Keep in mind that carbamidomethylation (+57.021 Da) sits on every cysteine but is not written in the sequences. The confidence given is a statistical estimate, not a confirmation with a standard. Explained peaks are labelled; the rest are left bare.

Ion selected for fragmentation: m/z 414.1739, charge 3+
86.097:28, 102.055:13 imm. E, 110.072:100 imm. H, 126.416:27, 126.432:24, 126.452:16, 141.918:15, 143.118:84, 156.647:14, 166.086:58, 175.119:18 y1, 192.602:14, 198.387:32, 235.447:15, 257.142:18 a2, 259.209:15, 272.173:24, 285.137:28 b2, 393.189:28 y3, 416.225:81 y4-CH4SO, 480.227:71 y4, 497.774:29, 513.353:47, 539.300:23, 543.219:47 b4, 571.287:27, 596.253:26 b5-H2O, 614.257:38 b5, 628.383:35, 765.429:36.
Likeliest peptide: HFEEAM(ox)SM(ox)AR
Confidence in the match: confident
Mods: oxidation on M6 and oxidation on M8; Formula: C50H77N15O18S2; Explained intensity: 46%; Bonds covered: 6 of 9; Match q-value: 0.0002

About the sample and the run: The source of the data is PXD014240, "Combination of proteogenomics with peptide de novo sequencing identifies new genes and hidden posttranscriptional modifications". The sample originates from Sordaria macrospora. Sample details: strain: R19027 (wild type); genotype: wild type; genome: PRJNA391581; material: mycelium; time: 7 days; medium: BMM liquid medium; method: trypsin digestion, pH 8. Proteolysis was carried out with trypsin.